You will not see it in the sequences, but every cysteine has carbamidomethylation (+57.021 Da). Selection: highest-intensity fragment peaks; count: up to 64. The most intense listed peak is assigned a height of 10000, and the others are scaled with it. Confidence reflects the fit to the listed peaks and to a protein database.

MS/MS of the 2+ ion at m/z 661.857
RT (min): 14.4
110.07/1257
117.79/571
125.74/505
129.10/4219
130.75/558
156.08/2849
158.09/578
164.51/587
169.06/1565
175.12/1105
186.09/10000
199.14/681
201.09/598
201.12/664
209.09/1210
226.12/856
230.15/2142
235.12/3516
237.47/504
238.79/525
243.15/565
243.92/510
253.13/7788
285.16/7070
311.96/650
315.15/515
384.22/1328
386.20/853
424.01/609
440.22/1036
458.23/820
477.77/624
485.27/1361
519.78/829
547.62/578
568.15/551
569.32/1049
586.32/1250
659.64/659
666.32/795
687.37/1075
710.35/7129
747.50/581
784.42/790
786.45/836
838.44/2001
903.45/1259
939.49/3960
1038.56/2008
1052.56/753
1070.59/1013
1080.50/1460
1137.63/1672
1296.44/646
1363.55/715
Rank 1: GQVVTKPGTTTPH
ID confidence: very strong, 99%
Calculated monoisotopic mass: 1321.6990 Da | Bond coverage: 7 of 12 | Source protein: Elongation factor Tu (tuf, P9WNN1)
Explained peaks: 110.07 imm. H; 156.08 y1; 158.09 a2; 169.06 b2-NH3; 186.09 b2; 199.14 int. VV; 201.12 int. VT; 230.15 int. TK; 235.12 y2-H2O; 253.13 y2; 285.16 b3; 384.22 b4; 458.23 int. PGTTT; 485.27 b5; 519.78 y10^2; 569.32 y11^2; 710.35 y7; 838.44 y8; 939.49 y9; 1038.56 y10; 1052.56 b11-H2O; 1070.59 b11; 1137.63 y11

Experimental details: Organisms in this study: Homo sapiens and Mycobacterium tuberculosis H37Rv. The sample: material: exhaled breath condensate; extract: total protein, trypsin digest. Digestion: trypsin. For these measurements the instrument was Q Exactive HF-X.